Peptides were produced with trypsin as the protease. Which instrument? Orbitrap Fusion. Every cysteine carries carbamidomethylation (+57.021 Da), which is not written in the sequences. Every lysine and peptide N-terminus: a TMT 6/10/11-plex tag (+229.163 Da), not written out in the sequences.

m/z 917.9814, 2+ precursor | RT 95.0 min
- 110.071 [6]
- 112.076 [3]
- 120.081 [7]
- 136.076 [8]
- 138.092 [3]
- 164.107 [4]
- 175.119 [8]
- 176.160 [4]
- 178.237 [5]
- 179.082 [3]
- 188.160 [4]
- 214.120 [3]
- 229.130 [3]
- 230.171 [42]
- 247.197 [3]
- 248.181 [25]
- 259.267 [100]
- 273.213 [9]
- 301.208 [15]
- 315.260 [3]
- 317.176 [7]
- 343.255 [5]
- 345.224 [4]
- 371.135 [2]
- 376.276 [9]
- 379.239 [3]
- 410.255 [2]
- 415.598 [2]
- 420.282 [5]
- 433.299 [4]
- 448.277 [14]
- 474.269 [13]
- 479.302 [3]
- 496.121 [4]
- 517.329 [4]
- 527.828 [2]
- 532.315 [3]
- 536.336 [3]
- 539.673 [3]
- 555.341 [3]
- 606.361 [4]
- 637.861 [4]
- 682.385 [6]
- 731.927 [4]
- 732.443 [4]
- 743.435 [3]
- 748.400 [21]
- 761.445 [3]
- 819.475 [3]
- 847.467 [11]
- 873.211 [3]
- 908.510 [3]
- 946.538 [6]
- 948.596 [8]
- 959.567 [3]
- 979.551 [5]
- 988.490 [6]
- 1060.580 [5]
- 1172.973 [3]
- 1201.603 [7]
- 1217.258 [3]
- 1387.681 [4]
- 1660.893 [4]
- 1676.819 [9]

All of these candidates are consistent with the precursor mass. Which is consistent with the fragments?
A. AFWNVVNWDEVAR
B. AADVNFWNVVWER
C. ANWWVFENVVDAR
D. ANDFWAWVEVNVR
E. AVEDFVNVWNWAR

Answer: A (AFWNVVNWDEVAR).

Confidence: 90%
Assigned peaks: imm F = 120.081, y(1) = 175.119, y(2)-NH3 = 229.130, tag ion = 230.171, a(1) = 273.213, b(1) = 301.208, y(3) = 345.224, a(2) = 420.282, b(2) = 448.277, y(4) = 474.269, a(3) = 606.361, b(4) = 748.400, a(5) = 819.475, b(5) = 847.467, b(6) = 946.538, y(8) = 988.490, b(7) = 1060.580, y(10) = 1201.603, y(11) = 1387.681